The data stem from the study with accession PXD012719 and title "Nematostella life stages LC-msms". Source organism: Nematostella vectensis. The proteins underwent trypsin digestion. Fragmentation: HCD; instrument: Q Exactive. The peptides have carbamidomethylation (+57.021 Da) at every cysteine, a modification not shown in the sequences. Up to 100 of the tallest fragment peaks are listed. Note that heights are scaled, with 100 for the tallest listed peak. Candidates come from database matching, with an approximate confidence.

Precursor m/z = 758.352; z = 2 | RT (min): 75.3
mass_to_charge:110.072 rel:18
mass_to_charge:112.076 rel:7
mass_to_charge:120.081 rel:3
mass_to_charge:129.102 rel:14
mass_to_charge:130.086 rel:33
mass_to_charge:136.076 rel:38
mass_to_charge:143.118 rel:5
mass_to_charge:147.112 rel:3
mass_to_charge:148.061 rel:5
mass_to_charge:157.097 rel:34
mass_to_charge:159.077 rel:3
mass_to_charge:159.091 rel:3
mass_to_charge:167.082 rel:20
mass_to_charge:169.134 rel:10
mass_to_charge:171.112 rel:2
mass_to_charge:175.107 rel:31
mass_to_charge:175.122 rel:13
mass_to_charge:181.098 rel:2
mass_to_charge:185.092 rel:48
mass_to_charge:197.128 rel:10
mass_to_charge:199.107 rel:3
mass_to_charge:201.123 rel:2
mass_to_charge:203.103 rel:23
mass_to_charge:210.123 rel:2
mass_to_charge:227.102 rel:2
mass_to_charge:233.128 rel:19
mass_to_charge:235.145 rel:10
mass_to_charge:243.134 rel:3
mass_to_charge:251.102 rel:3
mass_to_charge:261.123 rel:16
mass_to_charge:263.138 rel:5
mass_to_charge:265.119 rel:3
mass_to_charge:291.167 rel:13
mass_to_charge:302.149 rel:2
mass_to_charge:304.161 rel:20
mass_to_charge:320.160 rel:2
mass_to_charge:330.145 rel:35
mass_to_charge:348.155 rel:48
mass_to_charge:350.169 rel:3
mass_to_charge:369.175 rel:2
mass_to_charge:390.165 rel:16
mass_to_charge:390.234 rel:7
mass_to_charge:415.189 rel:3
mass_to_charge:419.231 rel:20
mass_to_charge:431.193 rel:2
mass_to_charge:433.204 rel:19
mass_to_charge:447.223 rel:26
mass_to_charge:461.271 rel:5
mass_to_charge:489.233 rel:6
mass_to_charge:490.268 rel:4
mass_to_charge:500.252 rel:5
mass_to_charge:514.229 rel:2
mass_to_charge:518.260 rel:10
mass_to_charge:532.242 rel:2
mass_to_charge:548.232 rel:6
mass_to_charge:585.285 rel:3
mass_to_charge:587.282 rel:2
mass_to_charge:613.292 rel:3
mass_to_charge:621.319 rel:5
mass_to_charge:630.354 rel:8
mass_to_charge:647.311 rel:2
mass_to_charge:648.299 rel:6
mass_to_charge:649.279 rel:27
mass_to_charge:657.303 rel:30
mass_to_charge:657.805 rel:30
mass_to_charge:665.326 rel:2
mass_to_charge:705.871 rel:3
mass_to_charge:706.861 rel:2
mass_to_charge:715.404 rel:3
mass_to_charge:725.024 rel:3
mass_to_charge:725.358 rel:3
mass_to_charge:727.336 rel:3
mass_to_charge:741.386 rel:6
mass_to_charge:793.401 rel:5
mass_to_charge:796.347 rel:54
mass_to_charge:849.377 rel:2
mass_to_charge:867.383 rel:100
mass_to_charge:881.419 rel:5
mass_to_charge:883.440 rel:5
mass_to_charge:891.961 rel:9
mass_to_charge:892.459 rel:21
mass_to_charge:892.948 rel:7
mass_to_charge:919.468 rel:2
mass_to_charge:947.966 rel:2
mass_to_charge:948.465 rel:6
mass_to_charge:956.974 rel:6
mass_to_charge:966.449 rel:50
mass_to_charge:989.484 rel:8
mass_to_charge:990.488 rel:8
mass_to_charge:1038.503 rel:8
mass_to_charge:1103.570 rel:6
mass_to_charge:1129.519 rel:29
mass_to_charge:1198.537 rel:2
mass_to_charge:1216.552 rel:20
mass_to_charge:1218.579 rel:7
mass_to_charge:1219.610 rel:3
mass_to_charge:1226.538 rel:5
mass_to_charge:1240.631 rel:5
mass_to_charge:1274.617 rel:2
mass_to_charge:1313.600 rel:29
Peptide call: TTPSYVAFTDEER - 0.99
Formula: C66H98N16O25
Calculated monoisotopic mass: 1514.6889 Da
Protein: Heat shock protein 70 (NEMVEDRAFT_v1g195315, A7T144)
Position in protein: 37-49
Stretches of unproven order: none
Explained peaks: 120.081 = immonium F | 136.076 = immonium Y | 143.118 = internal-VA-CO | 171.112 = internal-VA | 175.107 = a2 | 175.122 = y1 | 181.098 = internal-TP-H2O | 185.092 = b2-H2O | 199.107 = internal-TP | 203.103 = b2 | 235.145 = internal-YV-CO | 251.102 = internal-SY | 263.138 = internal-YV | 302.149 = internal-AFT-H2O | 304.161 = y2 | 320.160 = internal-AFT | 330.145 = internal-PSY-H2O | 348.155 = internal-PSY | 350.169 = internal-SYV | 369.175 = b4-H2O | 390.165 = y6-NH3 2+ | 415.189 = y3-H2O | 419.231 = internal-VAFT | 433.204 = y3 | 447.223 = internal-PSYV | 518.260 = internal-PSYVA | 532.242 = b5-H2O | 548.232 = y4 | 648.299 = y11-H2O 2+ | 649.279 = y5 | 657.303 = y11 2+ | 657.805 = y11 2+ iso1 | 665.326 = internal-PSYVAF | 796.347 = y6 | 849.377 = y7-H2O | 867.383 = y7 | 966.449 = y8 | 1129.519 = y9 | 1198.537 = y10-H2O | 1216.552 = y10 | 1313.600 = y11